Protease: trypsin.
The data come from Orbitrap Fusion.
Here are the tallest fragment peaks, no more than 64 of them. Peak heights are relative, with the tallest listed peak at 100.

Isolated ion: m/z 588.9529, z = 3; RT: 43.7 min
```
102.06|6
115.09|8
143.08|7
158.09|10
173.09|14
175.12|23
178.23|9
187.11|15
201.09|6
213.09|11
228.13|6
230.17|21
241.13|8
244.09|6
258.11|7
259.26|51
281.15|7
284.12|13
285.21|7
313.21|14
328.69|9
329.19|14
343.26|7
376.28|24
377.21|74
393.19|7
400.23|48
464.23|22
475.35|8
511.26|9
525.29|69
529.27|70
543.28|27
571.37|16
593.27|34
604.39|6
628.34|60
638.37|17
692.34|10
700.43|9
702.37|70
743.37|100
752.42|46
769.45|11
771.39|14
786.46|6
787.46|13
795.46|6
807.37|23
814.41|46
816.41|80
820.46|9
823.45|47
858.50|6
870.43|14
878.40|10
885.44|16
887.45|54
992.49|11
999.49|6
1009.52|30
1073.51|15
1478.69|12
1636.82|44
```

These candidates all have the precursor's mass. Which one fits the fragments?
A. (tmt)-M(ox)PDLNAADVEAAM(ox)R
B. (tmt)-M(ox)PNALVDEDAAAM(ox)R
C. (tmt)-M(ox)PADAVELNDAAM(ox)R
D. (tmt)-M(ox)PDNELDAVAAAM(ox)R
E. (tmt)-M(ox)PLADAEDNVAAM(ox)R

A

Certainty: confident
Ions assigned: [(102.06, "immonium E"), (158.09, "y1-NH3"), (175.12, "y1"), (230.17, "intact tag"), (258.11, "int AAD"), (329.19, "y3-CH4SO"), (377.21, "b1"), (393.19, "y3"), (400.23, "y4-CH4SO"), (464.23, "y4"), (525.29, "b3-CH4SO"), (529.27, "y5-CH4SO"), (593.27, "y5"), (628.34, "y6-CH4SO"), (638.37, "b4-CH4SO"), (692.34, "y6"), (702.37, "b4"), (743.37, "y7-CH4SO"), (752.42, "b5-CH4SO"), (807.37, "y7"), (814.41, "y8-CH4SO"), (816.41, "b5"), (823.45, "b6-CH4SO"), (870.43, "b6-NH3"), (878.40, "y8"), (885.44, "y9-CH4SO"), (887.45, "b6"), (999.49, "y10-CH4SO"), (1009.52, "b8-CH4SO"), (1073.51, "b8")]